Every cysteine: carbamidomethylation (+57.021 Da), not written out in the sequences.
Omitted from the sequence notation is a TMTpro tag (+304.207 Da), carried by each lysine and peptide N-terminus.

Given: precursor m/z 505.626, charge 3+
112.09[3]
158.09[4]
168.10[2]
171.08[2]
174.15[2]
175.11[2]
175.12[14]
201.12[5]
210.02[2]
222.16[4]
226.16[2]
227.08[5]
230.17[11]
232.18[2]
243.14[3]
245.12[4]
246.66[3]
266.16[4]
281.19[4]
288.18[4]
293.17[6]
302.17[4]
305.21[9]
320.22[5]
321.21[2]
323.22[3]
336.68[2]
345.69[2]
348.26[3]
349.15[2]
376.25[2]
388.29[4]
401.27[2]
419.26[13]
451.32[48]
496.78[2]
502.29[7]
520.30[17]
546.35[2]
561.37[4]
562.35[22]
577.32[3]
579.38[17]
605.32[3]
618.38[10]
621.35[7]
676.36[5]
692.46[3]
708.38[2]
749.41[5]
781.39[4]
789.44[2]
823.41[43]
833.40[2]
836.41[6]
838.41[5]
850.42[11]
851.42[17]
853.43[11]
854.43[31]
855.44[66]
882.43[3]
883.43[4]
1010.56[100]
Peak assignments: 451.32: y1 +K; 226.16: y1++; 579.38: y2 +Q; 692.46: y3 +L; 419.26: b1 +N; 520.30: b2 +T; 621.35: b3 +T; 708.38: b4 +S; 823.41: b5 +D; 561.37: y2-H2O; 562.35: y2-NH3; 502.29: b2-H2O; 305.21: intact tag
Assignment: NTTSDLQK, 0.99
Intensity explained: 32%; Backbone bonds with an ion: 7 of 7; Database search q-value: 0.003; Protein: Hepatoma-derived growth factor-related protein 3 (Hdgfl3, Q923W4); Protein positions: 190-197

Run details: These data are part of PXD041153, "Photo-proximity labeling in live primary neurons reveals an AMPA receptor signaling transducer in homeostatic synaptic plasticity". Taxonomy: Rattus norvegicus. Conditions of this sample: material: primary neurons. Proteolysis: trypsin. Source instrument: Orbitrap Exploris 480. Fragment peaks have been charge-reduced to 1+ wherever their charge could be determined.